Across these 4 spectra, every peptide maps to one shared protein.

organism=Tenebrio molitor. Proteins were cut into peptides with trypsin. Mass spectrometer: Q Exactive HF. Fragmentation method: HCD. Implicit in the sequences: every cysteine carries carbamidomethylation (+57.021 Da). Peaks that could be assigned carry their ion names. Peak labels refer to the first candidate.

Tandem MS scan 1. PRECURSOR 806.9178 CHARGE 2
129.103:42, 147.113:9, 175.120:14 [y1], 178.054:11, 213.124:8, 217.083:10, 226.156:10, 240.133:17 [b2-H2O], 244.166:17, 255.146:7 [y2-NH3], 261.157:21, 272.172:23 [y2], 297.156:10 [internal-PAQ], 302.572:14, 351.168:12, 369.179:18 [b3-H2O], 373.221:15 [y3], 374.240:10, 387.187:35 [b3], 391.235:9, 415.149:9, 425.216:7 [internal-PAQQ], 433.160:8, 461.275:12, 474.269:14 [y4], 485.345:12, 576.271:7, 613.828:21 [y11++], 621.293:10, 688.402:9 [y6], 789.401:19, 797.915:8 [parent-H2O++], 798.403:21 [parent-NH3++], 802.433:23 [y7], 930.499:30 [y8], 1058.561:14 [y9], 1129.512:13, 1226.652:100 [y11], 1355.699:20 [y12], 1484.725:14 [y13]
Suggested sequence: KEEPAQQNTLTTPR (99%)

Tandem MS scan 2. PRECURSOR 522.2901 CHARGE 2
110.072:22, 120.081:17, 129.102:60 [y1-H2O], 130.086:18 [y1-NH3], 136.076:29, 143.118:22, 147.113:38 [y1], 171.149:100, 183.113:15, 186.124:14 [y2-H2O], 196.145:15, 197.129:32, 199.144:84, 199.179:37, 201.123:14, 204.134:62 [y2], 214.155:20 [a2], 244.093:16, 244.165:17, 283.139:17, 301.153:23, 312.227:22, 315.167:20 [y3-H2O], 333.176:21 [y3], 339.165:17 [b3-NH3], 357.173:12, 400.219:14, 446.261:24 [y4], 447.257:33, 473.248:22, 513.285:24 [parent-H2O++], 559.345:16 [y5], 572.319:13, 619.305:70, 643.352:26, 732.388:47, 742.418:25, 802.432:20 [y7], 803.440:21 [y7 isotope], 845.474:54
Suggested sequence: QLNELLEGK (99%)

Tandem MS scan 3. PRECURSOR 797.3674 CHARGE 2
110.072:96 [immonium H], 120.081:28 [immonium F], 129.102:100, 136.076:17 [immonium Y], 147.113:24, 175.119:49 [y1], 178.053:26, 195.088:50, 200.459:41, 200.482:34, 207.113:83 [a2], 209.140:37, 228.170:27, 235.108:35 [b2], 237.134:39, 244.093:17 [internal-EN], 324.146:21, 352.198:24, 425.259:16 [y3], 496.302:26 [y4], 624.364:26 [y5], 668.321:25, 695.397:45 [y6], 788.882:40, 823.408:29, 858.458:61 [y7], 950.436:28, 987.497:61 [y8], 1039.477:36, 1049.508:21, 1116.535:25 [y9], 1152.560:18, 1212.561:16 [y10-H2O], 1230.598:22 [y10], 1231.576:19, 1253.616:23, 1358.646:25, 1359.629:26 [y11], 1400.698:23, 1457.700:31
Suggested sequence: SFENEEYAQAHLR (99%)
Probable second peptide in the scan: HGFTLTDQYQTQR (2+), giving b2 195.088, y6 823.408, y8 1039.477, y9 1152.560, y10 1253.616, y12 1457.700

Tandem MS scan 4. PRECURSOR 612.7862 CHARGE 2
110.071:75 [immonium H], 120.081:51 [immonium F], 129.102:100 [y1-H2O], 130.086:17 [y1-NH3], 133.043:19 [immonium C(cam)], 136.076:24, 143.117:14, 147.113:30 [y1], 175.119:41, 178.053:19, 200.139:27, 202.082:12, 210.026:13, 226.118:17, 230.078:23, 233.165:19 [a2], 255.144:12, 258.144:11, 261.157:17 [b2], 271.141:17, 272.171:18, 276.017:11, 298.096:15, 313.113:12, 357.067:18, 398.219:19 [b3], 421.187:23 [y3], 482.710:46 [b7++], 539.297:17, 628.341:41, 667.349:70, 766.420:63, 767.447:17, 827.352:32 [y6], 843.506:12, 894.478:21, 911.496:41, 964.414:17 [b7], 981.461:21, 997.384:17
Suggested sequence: FLHCFVCNK (99%)

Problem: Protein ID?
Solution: C2H2-type domain-containing protein (GEV33_010905, A0A8J6HCI4).

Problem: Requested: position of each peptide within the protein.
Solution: FLHCFVCNK (993-1001), QLNELLEGK (1129-1137), SFENEEYAQAHLR (1212-1224), KEEPAQQNTLTTPR (1328-1341).

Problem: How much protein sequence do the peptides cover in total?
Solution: Of the 1456 residues in the protein, the peptides cover 45, or 3%.